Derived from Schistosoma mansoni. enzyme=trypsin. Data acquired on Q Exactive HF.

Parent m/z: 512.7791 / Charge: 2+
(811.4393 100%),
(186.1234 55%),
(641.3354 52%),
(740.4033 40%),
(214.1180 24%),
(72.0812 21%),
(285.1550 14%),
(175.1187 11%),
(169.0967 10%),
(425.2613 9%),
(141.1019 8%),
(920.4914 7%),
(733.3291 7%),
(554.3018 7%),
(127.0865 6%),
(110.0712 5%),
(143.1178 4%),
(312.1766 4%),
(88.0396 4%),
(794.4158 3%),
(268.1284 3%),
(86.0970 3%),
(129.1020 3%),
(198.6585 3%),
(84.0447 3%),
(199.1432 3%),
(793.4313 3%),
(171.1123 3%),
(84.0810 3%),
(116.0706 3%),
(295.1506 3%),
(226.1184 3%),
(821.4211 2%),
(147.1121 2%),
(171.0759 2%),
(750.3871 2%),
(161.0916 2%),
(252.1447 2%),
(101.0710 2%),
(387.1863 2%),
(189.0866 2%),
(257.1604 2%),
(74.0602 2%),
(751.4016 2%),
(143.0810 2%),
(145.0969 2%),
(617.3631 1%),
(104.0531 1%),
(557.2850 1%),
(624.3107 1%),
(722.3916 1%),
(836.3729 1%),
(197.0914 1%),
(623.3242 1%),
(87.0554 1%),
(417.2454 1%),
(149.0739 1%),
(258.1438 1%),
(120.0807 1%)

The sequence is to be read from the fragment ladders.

The precursor has m/z 512.7791 and charge 2+, which gives a neutral mass of 1023.544 Da.

y ladder, read from the C-terminal end, beginning with water plus a proton (19.018):
y1 175.1187: +156.1009 = R
y2 312.1766: +137.0579 = H
y3 425.2613: +113.0847 = L/I
y4 554.3018: +129.0405 = E
y5 641.3354: +87.0336 = S
y6 740.4033: +99.0679 = V
y7 811.4393: +71.0360 = A
Delta mass, final y ion to intact peptide (MH+): 213.11 = a gap (could be G + R, or N + V, in either order)

b ions read from the N-terminal end; the starting point is a proton (1.007):
b2 214.1180: +213.1107 = a gap (could be G + R, or N + V, in either order)
b3 285.1550: +71.0370 = A

So far the sequence reads <gap 213.1107>AVSELHR, with masses in place of the unread parts. Mass does not tell L from I, so L stands for either.

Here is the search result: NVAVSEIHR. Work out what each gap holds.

Gap 213.1107 -> NV (213.111)
Total: 1023.546 Da calculated, 1023.544 Da from the precursor.

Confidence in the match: 99%
Marked peaks: imm. V 72.0812, imm. E-18 84.0447, imm. L/I 86.0970, a1 87.0554, imm. H 110.0712, internal VA-28 143.1178, internal VA 171.1123, y1 175.1187, a2 186.1234, b2-17 197.0914, b2 214.1180, a3 257.1604, internal AVS 258.1438, b3-17 268.1284, b3 285.1550, y2-17 295.1506, y2 312.1766, internal AVSE 387.1863, y3 425.2613, y4 554.3018, y5-18 623.3242, y5-17 624.3107, y5 641.3354, y6-18 722.3916, y6 740.4033, y7-18 793.4313, y7-17 794.4158, y7 811.4393